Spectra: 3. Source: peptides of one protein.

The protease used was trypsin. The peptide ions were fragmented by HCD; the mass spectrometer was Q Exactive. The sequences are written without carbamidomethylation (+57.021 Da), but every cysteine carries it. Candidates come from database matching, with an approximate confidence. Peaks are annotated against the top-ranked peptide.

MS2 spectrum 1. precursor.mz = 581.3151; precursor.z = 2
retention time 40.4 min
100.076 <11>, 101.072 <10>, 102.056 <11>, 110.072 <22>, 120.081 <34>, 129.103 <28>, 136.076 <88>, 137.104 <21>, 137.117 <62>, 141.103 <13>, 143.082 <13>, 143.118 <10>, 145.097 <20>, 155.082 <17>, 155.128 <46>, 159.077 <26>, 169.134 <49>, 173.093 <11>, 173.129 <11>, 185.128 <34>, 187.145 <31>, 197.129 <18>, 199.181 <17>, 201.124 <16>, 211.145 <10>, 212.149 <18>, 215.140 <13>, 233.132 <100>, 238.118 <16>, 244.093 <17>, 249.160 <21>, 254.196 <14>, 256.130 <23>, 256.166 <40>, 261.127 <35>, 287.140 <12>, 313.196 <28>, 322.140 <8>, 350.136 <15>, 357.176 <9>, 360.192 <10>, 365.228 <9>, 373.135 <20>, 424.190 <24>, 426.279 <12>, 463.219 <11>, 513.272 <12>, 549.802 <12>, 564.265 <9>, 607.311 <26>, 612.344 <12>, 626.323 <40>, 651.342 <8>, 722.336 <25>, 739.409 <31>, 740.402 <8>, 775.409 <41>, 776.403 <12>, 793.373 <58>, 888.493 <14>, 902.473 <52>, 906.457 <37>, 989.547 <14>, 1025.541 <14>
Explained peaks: 185.13 (y1) | 607.31 (y5) | 722.34 (y6) | 793.37 (y7) | 906.46 (y8) | 143.08 (b2) | 256.17 (b3) | 120.08 (imm(F))
Possible sequences:
1) AAIIADSSTFR[Label:13C(6)15N(4)] (99%)

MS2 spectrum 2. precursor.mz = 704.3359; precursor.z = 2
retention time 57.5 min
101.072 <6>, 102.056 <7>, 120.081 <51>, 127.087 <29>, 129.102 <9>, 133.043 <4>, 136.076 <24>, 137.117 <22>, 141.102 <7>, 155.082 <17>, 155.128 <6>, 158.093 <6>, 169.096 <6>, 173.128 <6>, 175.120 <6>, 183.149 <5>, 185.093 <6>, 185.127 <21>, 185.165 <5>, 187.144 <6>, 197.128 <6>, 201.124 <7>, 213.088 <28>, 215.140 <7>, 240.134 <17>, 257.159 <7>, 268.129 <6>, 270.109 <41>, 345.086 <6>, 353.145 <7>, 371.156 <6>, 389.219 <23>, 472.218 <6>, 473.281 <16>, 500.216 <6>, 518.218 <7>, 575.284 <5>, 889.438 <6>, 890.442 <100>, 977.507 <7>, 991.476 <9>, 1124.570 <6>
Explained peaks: 185.13 (y1) | 389.22 (y3) | 575.28 (y5) | 890.44 (y8) | 155.08 (b2) | 270.11 (b3) | 500.22 (b5-H2O) | 127.09 (a2) | 141.10 (internal PA-CO) | 169.10 (internal PA) | 185.09 (internal PD-CO) | 213.09 (internal PD) | 120.08 (imm(F))
Possible sequences:
1) GPDFTPAFADFGR[Label:13C(6)15N(4)] (99%)

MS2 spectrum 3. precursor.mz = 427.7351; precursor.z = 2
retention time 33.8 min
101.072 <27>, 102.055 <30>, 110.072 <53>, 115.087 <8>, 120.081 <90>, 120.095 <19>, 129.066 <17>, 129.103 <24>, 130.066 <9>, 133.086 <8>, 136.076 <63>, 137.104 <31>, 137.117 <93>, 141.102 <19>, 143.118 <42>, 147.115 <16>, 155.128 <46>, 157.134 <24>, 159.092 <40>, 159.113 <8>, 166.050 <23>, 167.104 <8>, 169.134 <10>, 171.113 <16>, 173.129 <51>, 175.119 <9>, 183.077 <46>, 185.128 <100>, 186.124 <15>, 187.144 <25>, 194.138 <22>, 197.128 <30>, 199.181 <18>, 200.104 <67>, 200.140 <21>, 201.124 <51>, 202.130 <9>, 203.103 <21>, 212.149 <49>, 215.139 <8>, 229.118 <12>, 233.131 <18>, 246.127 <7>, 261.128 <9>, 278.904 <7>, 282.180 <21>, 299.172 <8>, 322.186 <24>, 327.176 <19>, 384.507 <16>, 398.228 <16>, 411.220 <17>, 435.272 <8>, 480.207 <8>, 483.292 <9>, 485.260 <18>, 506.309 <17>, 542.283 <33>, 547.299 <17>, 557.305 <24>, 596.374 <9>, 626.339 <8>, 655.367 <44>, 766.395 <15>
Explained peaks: 155.13 (y1) | 212.15 (y2) | 398.23 (y3) | 485.26 (y4) | 542.28 (y5) | 655.37 (y6) | 200.10 (b2) | 137.12 (y1-H2O) | 194.14 (y2-H2O) | 766.40 (y7-NH3) | 183.08 (b2-NH3) | 299.17 (internal QLG) | 101.07 (imm(Q)) | 159.09 (imm(W))
Possible sequences:
1) AQLGSWGK[Label:13C(6)15N(2)] (99%)

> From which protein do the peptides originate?
Eukaryotic translation initiation factor 4 gamma 3 (EIF4G3, O43432, Homo sapiens).